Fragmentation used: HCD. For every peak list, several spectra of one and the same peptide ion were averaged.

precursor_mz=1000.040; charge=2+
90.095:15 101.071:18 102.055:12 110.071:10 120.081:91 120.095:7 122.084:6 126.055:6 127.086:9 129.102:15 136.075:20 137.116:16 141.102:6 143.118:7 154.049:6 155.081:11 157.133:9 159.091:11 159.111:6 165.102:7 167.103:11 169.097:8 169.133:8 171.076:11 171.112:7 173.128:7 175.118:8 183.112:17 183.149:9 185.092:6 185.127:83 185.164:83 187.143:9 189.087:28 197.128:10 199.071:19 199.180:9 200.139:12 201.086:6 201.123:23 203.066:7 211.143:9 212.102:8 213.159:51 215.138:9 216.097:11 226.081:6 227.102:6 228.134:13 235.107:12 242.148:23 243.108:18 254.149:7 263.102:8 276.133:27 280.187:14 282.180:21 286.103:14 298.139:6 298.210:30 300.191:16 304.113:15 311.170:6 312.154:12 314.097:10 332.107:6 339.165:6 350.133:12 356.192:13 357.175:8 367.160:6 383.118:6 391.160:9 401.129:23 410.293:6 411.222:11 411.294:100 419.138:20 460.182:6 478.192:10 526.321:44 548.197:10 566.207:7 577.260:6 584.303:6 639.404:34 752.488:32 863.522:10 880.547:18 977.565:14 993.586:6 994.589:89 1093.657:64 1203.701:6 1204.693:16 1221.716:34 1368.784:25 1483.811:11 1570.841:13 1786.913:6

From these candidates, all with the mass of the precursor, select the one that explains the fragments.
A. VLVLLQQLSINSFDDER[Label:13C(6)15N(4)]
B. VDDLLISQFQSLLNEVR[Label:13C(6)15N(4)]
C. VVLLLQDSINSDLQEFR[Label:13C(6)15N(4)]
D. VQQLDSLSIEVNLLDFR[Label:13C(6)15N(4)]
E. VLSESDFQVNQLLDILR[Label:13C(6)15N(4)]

Selected: E, VLSESDFQVNQLLDILR[Label:13C(6)15N(4)]. Matched ions (b and y): 5 for A, 1 for B, 1 for C, 4 for D and 16 for E.

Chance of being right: 99%
Identified fragments:
y1 185.127
y2 298.210
y3 411.294
y4 526.321
y5 639.404
y6 752.488
y7 880.547
y8 994.589
y9 1093.657
y10 1221.716
y11 1368.784
y12 1483.811
y13 1570.841
y15 1786.913
b2 213.159
b3 300.191
y7-NH3 863.522
y8-NH3 977.565
y10-H2O 1203.701
y10-NH3 1204.693
b3-H2O 282.180
b4-H2O 411.222
a2 185.164
int. LS-CO 173.128
int. LS-H2O 183.112
int. QV-CO 200.139
int. LS 201.123
int. SD 203.066
int. QV 228.134
int. DF-CO 235.107
int. QL 242.148
int. NQ 243.108
int. DF 263.102
int. FQ 276.133
int. SES-H2O 286.103
int. SES 304.113
int. ESD-H2O 314.097
int. ESD 332.107
int. SDF 350.133
int. NQL 356.192
int. DFQ 391.160
int. SESD 419.138
int. SDFQ 478.192
immonium Q 101.071
immonium E 102.055
immonium F 120.081